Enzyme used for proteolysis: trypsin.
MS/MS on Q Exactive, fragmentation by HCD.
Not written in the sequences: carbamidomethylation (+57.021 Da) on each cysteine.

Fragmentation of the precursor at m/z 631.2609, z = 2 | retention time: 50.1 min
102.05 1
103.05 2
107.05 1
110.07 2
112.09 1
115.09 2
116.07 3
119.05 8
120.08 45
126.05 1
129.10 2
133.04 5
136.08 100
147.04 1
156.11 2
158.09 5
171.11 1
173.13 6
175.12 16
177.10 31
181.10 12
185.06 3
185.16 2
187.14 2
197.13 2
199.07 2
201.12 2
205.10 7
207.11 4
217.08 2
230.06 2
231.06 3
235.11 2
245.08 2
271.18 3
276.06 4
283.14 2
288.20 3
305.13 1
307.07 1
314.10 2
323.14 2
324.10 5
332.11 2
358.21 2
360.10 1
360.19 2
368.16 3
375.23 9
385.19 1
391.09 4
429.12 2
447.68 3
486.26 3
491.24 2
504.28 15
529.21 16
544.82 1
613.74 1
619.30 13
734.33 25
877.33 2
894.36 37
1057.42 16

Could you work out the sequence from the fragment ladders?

The precursor at m/z 631.2609 with charge 2+ has a neutral mass of 1260.507 Da.

y-ion series, C-terminus onward, starting at 19.018 (water plus a proton):
y1 175.12: +156.10 = R
y2 288.20: +113.08 = L/I
y3 375.23: +87.03 = S
y4 504.28: +129.05 = E
y5 619.30: +115.02 = D
y6 734.33: +115.03 = D
y7 894.36: +160.03 = C(+57.02)
y8 1057.42: +163.06 = Y
Remaining mass between the last y ion and MH+: 204.09 = a gap, perhaps F + G

b ladder, read from the N-terminal end, beginning with a proton (1.007):
b2 205.10: +204.09 = a gap, perhaps F + G
b3 368.16: +163.06 = Y

These singly charged ions give only part of the sequence: <gap 204.09>YCDDESLR. Any L could be I.

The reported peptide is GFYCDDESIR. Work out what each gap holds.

204.09 Da is GF, whose residues add up to 204.090.
Whole peptide: calculated 1260.508 Da, measured 1260.507.

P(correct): 99%
Fragment annotation: y1 175.12 | y2 288.20 | y3 375.23 | y4 504.28 | y5 619.30 | y6 734.33 | y7 894.36 | y7(2+) 447.68 | y8 1057.42 | y8(2+) 529.21 | b2 205.10 | b3 368.16 | y1-NH3 158.09 | y2-NH3 271.18 | y3-NH3 358.21 | y4-H2O 486.26 | y7-NH3 877.33 | a2 177.10 | internal SI-CO 173.13 | internal ES-H2O 199.07 | internal SI 201.12 | internal ES 217.08 | internal DD 231.06 | internal DE 245.08 | internal CD 276.06 | internal DES-H2O 314.10 | internal YC 324.10 | internal DES 332.11 | internal DDE 360.10 | internal CDD 391.09 | imm E 102.05 | imm R-NH3 112.09 | imm F 120.08 | imm C(cam) 133.04 | imm Y 136.08